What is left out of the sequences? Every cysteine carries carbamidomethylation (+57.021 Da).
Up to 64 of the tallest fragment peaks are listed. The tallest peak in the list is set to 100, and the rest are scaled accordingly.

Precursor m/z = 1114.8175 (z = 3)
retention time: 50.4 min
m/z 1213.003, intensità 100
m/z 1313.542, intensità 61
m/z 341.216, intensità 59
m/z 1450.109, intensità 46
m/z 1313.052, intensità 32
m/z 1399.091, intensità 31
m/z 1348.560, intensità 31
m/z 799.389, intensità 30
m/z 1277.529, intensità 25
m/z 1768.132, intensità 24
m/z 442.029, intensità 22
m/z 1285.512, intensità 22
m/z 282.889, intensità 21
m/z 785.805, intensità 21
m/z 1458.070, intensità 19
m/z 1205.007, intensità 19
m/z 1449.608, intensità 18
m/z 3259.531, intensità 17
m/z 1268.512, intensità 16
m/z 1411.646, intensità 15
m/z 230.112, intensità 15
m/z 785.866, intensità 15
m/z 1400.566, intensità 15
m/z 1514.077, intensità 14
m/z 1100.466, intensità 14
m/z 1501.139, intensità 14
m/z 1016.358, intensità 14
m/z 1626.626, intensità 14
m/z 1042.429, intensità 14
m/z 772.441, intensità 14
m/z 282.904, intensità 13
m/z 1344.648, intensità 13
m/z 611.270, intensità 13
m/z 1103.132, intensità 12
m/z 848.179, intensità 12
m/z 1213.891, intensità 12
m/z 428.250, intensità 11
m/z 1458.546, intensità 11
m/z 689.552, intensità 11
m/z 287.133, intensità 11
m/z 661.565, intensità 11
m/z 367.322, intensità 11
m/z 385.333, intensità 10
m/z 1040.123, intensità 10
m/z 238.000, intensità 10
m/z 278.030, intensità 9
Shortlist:
#1 SAANTTTAAEPEDQWDEDNRPEDEQNSPPK (fairly confident)
Modifications: none; Calculated mass: 3341.4192 Da; Backbone bonds with an ion: 10 of 29; Source protein: PDS5 cohesin associated factor B (PDS5B, A0A671XSJ4); Location: 1226-1255; Neutral mass: 3341.431 Da
Assignments: [(230.112, "b3+"), (287.133, "int(ANT)"), (341.216, "y3+"), (428.250, "y4+"), (799.389, "y7+"), (1213.003, "y20++"), (1268.512, "y21-H2O++"), (1277.529, "y21++"), (1313.052, "y22++"), (1348.560, "y23++"), (1399.091, "y24++"), (1449.608, "y25++"), (1450.109, "y25++ iso1")]

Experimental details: Biological source: Sparus aurata. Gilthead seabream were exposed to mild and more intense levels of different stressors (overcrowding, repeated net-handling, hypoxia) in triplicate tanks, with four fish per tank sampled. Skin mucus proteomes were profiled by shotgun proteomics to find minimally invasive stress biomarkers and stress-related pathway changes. Recorded for this sample: material: skin mucus; treatment: hypoxia. The peptides come from proteins digested with trypsin. Analysis was carried out on Q Exactive.